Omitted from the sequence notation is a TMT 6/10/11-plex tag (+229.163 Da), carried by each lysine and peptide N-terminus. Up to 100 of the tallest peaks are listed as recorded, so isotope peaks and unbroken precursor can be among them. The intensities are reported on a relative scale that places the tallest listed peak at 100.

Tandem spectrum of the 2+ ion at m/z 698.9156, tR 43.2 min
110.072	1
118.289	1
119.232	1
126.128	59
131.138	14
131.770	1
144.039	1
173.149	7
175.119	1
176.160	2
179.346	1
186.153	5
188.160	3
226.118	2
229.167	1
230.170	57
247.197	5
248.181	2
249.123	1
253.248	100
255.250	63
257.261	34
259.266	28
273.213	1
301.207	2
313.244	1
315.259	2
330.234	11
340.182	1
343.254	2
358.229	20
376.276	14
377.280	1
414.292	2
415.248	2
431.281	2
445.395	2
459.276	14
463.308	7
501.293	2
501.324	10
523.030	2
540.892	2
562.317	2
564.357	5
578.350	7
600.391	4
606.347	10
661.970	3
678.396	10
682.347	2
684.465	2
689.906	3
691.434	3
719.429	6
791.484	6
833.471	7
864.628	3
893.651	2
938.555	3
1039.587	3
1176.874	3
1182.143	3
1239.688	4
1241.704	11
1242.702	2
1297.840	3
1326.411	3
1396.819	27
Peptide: QTFLNTSK
Confidence in the match: very strong
Formula: C57[13C]8H107N13[15N]2O18
Mass error: +2.8 ppm
Explained intensity: 46%
Bonds covered: 7 of 7
Organism: Pisum sativum
Residues the ladder does not order: none
Peak assignments:
tag reporter 126.128
cleaved tag 230.170
precursor+ 1396.819
b1+ 358.229
tag reporter 131.138
b2+ 459.276
y1+ 376.276
a1+ 330.234
y4+ 678.396
b3+ 606.347
y2+ 463.308
a3+ 578.350
b5+ 833.471
b4+ 719.429
y5+ 791.484
y3+ 564.357
precursor-H2O++ 689.906
y6+ 938.555
a4+ 691.434
a2+ 431.281
y1+ 13C 377.280

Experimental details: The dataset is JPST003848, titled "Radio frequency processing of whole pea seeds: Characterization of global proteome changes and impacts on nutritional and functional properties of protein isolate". Origin (species): Lathyrus oleraceus subsp. oleraceus. The protein sample was treated with trypsin for digestion. Note that the instrument was Q Exactive.